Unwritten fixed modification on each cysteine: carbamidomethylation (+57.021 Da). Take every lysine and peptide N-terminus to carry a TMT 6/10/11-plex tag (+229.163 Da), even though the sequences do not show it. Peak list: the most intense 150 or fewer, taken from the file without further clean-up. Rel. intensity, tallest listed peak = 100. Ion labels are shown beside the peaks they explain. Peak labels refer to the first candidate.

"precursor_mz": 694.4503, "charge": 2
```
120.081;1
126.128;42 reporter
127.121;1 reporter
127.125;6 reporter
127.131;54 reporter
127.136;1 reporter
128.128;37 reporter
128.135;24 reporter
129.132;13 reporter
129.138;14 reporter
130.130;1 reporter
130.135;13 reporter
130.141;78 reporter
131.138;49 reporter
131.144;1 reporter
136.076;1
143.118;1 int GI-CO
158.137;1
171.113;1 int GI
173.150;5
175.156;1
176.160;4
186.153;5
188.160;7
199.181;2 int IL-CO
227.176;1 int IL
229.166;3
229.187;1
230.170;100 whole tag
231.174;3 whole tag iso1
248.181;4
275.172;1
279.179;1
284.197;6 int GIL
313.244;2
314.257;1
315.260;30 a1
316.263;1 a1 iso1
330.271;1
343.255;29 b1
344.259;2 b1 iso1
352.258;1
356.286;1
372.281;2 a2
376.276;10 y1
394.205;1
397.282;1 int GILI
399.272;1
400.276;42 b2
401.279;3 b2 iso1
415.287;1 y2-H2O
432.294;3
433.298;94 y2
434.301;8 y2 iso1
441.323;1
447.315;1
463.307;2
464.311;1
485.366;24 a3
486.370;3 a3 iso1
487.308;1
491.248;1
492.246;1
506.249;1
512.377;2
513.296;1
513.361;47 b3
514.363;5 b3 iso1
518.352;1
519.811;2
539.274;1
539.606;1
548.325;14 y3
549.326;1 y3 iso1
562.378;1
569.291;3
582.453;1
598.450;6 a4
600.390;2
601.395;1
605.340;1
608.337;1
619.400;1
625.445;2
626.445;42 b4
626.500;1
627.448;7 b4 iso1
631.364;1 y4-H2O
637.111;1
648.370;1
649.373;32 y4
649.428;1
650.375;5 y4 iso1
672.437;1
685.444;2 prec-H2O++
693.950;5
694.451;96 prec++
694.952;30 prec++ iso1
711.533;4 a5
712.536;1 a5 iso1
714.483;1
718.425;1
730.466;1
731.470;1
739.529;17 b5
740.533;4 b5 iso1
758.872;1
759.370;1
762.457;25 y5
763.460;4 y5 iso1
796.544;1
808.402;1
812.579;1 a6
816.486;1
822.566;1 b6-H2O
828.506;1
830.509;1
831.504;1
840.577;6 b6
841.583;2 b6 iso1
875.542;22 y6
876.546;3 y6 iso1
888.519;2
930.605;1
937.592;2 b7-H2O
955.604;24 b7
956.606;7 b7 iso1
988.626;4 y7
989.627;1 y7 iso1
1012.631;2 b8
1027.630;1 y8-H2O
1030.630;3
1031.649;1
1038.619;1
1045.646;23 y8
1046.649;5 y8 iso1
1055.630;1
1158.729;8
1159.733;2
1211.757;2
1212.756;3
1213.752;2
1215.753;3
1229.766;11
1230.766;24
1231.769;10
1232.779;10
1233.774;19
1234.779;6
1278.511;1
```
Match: IGILITDGK (confidence 0.99)
PTMs: only the fixed ones; Monoisotopic mass: 1386.8852 Da; Bond coverage: 8 of 8; Protein: Collagen alpha-1(XIV) chain (COL14A1, Q05707); Species: Homo sapiens; Measured neutral mass: 1386.886 Da; Residues whose order the peaks leave open: none

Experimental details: The analysed material came from Homo sapiens. Sample conditions: material: lung tissue; clinical group: never-smoker lung adenocarcinoma without EGFR or ALK alteration; extract: tryptic peptides, high-pH reversed-phase fraction, global proteome; fraction: 24. Protein cleavage by trypsin. MS instrument: Q Exactive | fragmentation: HCD.